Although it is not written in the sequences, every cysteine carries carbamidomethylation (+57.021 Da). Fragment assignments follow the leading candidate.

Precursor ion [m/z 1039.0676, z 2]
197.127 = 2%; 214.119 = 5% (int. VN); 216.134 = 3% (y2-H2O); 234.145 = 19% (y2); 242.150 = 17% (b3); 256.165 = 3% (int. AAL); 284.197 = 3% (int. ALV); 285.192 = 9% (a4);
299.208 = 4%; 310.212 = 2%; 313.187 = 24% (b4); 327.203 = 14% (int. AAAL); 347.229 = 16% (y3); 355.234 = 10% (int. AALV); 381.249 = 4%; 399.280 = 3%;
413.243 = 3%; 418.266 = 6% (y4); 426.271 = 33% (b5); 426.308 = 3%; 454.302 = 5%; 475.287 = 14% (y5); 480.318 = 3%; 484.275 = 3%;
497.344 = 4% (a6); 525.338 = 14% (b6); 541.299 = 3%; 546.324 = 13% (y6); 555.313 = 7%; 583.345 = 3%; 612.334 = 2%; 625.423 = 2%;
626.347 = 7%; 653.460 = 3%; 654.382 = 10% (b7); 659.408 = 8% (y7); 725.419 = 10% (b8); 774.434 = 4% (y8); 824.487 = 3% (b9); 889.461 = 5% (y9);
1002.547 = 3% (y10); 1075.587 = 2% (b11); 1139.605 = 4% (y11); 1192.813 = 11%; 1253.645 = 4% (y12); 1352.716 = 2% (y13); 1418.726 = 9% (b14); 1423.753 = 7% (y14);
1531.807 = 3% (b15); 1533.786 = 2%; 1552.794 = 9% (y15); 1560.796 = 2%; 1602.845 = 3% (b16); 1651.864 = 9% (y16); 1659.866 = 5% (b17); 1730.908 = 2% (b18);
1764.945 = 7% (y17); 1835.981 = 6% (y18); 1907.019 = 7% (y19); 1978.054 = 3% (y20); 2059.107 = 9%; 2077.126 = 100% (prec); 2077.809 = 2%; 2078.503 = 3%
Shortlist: {"VAAALVEAVNHIDDIAGALSK": "99%"}
PTMs: none | Formula: C91H153N25O30 | Precursor mass error: -0.4 ppm | Share of listed intensity explained: 83% | Cleavages seen: 19 of 20 | Measured neutral mass: 2076.121 Da

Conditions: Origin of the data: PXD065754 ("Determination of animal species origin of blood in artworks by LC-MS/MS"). Conditions of this sample: extract: tryptic peptide digest. Enzyme used for proteolysis: trypsin. Tandem mass spectra were obtained on timsTOF HT.